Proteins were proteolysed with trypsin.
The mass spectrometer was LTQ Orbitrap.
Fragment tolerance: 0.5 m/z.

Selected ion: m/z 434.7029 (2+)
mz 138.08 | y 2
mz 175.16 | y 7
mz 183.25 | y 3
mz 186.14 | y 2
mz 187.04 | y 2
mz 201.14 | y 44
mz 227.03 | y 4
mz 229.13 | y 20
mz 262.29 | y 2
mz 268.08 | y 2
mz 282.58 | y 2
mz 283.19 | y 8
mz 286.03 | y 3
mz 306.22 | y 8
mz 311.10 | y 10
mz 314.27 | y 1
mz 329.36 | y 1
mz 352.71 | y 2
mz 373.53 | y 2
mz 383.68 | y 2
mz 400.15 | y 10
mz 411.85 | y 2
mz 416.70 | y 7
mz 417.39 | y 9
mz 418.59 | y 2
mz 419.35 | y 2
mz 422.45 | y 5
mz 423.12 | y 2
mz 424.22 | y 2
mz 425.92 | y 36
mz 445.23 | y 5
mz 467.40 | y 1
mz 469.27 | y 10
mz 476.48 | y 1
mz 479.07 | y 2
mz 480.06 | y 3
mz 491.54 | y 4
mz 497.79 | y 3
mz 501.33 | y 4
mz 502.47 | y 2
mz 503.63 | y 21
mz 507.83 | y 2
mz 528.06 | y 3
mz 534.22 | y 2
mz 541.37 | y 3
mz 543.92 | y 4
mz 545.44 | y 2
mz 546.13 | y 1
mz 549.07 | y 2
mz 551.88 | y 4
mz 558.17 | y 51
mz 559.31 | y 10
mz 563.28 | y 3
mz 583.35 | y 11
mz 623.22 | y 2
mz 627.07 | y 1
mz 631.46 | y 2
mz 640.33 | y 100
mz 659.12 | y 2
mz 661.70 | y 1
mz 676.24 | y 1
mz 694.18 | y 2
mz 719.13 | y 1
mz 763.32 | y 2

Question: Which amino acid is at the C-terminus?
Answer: Arginine (R)

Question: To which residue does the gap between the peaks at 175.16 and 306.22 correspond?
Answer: That is a gap of 131.06, so it matches methionine (M) (residue mass 131.04).

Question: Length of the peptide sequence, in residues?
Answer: The peptide has 7 residues.

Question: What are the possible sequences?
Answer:
* DLGNYMR (very high, 98%)

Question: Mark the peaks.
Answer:
175.16  y1
201.14  a2
229.13  b2
286.03  b3
306.22  y2
400.15  b4
425.92  p-H2O^2+
469.27  y3
563.28  b5
583.35  y4
623.22  y5-NH3
640.33  y5

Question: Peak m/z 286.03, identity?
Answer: That peak, m/z 286.03, is b3: the first 3 residues (DLG), charge 1+.

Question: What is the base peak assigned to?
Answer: The ion observed at m/z 640.33 is y5. It represents the last 5 residues (GNYMR), charge 1+.

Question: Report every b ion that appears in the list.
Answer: b2, b3, b4 and b5.